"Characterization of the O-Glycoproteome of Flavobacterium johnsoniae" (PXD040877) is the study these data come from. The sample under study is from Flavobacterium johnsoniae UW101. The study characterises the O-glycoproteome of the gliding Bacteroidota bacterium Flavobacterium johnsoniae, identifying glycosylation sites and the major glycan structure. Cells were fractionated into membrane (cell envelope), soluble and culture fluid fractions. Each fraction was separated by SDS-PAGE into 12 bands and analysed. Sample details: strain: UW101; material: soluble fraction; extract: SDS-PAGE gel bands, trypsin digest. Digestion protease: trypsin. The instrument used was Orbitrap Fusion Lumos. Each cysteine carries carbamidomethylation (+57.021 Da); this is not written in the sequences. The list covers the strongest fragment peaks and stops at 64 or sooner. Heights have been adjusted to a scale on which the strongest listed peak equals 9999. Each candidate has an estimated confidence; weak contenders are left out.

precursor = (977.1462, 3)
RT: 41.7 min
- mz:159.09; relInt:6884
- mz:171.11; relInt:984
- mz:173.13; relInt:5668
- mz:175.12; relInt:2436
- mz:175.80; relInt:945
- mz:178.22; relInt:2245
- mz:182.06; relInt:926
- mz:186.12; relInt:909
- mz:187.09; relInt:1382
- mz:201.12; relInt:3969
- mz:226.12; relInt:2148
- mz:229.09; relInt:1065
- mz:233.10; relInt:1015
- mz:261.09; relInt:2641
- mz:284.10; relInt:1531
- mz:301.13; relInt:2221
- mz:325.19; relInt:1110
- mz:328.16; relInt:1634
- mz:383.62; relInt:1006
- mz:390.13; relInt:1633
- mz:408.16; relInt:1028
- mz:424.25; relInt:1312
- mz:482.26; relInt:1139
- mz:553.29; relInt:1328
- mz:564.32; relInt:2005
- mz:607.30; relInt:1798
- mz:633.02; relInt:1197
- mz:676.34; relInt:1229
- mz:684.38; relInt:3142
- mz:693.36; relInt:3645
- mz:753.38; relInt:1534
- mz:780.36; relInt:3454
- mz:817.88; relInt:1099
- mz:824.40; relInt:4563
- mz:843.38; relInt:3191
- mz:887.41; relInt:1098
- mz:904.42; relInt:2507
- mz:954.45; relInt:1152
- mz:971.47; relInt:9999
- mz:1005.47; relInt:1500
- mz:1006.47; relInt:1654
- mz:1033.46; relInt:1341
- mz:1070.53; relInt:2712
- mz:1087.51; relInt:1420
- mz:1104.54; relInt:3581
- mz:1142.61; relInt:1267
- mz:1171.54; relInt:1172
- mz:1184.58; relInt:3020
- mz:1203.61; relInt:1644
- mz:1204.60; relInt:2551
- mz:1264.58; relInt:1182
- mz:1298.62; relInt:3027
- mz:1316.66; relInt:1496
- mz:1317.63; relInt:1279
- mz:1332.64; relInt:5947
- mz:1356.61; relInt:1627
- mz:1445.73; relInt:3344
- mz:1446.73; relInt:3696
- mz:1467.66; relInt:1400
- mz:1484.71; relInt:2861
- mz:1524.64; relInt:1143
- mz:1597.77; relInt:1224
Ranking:
- SLVNNDHPQVVEIWNNVFMEFNRK [99%]
Modifications: none | Explained intensity: 68% | Bond coverage: 14 of 23 | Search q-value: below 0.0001 | Species: Flavobacterium johnsoniae | Order not shown by the fragments: S1-L2, V3-H7, P8-Q9, F21-K24
Peak annotations: {"y4": 564.32, "y5 +E": 693.36, "y6 +M": 824.40, "y7 +F": 971.47, "y8 +V": 1070.53, "y9 +N": 1184.58, "y10 +N": 1298.62, "y11 +W": 1484.71, "y12 +I": 1597.77, "b2 +SL": 201.12, "b7": 780.36, "b9 +PQ": 1005.47, "b10 +V": 1104.54, "b11 +V": 1203.61, "b12 +E": 1332.64, "b13 +I": 1445.73, "y5-NH3": 676.34, "y7-NH3": 954.45, "y11-NH3": 1467.66, "b10-NH3": 1087.51, "a2": 173.13, "int PQ": 226.12, "int NN": 229.09, "int ME-CO": 233.10, "int ME": 261.09, "int WN": 301.13, "int PQV": 325.19, "int VNN": 328.16, "int FME": 408.16, "int PQVV": 424.25, "int PQVVE": 553.29, "imm. W": 159.09, "b9 13C": 1006.47, "b13 13C": 1446.73}